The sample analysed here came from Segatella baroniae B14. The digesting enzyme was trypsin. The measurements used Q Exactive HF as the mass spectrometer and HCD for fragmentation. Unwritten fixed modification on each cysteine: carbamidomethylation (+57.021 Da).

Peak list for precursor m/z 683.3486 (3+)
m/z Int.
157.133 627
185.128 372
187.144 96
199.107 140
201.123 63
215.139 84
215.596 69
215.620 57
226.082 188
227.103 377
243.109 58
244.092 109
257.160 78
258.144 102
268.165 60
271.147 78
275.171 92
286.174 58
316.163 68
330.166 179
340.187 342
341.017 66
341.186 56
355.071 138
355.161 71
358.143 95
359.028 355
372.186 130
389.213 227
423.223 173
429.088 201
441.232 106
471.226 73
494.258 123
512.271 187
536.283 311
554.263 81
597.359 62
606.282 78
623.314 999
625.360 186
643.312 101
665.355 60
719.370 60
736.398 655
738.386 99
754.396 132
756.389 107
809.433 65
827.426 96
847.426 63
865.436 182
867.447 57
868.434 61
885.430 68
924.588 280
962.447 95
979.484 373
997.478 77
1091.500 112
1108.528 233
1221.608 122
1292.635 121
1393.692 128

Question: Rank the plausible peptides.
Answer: AIMPELTALENELSFNQK
Match confidence: 0.99
Close rivals: nothing close

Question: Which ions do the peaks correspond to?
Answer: 275.171 (y_2), 389.213 (y_3), 536.283 (y_4), 623.314 (y_5), 736.398 (y_6), 865.436 (y_7), 979.484 (y_8), 1108.528 (y_9), 1221.608 (y_10), 1292.635 (y_11), 1393.692 (y_12), 185.128 (b_2), 316.163 (b_3), 756.389 (b_7), 827.426 (b_8), 257.160 (y_2-H2O), 258.144 (y_2-NH3), 372.186 (y_3-NH3), 606.282 (y_5-NH3), 719.370 (y_6-NH3), 847.426 (y_7-H2O), 962.447 (y_8-NH3), 1091.500 (y_9-NH3), 738.386 (b_7-H2O), 809.433 (b_8-H2O), 157.133 (a_2), 187.144 (int(LT-CO)), 199.107 (int(PE-CO)), 201.123 (int(LS)), 215.139 (int(LT)), 226.082 (int(EN-H2O)), 227.103 (int(PE)), 243.109 (int(NQ)), 244.092 (int(EN)), 268.165 (int(LTA-H2O)), 286.174 (int(LTA)), 330.166 (int(ELS)), 340.187 (int(PEL)), 358.143 (int(MPE)), 441.232 (int(PELT)), 471.226 (int(IMPE)), 512.271 (int(PELTA))